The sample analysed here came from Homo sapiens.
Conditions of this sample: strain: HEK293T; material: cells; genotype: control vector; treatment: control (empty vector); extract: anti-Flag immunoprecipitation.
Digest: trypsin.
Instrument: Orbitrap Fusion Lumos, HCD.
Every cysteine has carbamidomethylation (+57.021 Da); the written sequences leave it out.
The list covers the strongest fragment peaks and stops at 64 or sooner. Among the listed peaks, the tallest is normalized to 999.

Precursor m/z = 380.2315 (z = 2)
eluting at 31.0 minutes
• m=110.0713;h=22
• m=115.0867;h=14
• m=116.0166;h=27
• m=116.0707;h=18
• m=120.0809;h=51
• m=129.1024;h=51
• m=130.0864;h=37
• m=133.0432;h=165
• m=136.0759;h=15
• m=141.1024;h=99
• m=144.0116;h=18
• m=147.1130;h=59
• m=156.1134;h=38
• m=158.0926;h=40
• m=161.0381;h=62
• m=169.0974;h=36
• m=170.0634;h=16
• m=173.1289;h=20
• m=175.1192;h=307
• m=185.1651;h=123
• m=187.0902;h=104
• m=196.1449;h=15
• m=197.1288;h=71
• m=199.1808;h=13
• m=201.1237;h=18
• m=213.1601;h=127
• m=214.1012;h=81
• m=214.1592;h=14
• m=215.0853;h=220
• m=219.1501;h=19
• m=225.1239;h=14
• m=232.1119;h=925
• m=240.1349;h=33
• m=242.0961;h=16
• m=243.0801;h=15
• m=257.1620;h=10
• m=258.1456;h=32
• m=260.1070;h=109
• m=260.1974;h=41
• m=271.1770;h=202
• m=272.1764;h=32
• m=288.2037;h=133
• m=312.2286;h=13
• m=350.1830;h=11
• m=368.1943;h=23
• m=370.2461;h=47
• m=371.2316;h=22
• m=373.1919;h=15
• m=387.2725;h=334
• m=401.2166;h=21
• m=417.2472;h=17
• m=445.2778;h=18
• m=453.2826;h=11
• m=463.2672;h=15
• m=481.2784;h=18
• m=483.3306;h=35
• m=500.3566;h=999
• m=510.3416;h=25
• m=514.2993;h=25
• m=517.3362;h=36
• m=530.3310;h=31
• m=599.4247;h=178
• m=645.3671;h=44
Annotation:
y1-NH3 158.0926
y1 175.1192
internal LV-CO 185.1651
internal LV 213.1601
a3 232.1119
b3-H2O 242.0961
b3 260.1070
y2-NH3 271.1770
y2 288.2037
y3-NH3 370.2461
b4 373.1919
y3 387.2725
y4-NH3 483.3306
y4 500.3566
Sequences that fit:
  MGALVIR - 0.75